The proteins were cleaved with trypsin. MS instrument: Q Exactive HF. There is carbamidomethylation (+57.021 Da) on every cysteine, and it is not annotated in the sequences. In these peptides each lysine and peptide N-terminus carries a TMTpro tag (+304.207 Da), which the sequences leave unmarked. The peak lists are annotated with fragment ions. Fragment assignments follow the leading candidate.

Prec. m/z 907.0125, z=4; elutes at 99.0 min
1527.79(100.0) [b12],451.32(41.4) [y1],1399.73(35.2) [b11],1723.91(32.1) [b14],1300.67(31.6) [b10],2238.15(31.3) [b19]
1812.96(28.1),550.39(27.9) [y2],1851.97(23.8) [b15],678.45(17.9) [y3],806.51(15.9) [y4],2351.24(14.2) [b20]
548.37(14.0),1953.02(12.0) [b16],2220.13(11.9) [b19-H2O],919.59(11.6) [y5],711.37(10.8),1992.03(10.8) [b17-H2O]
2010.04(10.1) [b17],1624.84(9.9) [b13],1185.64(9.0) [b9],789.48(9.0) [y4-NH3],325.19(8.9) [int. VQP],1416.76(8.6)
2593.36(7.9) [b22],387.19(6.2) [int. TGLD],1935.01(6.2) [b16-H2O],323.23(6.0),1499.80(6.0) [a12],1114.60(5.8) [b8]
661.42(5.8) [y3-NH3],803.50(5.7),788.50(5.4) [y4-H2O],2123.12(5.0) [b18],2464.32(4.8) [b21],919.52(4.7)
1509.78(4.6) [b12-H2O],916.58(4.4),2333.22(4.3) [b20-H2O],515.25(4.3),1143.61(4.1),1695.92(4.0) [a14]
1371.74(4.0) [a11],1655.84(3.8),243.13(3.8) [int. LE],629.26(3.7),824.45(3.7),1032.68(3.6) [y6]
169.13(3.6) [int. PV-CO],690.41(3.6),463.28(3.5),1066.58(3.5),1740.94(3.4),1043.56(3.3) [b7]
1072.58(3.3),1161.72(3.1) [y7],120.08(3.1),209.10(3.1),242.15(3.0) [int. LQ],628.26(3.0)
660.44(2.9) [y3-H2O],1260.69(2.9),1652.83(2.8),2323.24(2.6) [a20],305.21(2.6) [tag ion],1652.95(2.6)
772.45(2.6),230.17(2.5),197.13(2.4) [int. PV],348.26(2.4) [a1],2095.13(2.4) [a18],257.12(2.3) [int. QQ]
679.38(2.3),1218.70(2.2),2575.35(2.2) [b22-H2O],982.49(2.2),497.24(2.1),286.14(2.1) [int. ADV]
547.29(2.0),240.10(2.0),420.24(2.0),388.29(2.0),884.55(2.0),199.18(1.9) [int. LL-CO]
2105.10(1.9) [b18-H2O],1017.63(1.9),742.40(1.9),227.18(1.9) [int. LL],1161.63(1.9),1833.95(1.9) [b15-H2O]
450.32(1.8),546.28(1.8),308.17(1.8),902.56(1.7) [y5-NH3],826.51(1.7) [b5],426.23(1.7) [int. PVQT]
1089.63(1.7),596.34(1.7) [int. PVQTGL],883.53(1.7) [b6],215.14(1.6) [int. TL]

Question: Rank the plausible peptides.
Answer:
1. AHVTLGCAADVQPVQTGLDLLEILQQVK (0.99)
Further peaks fit a co-eluting peptide: LADPAFIGFCVLQGADCGAK/3 at m/z 906.81, with b5 772.45, b6 919.52, y7 982.49, b8 1089.63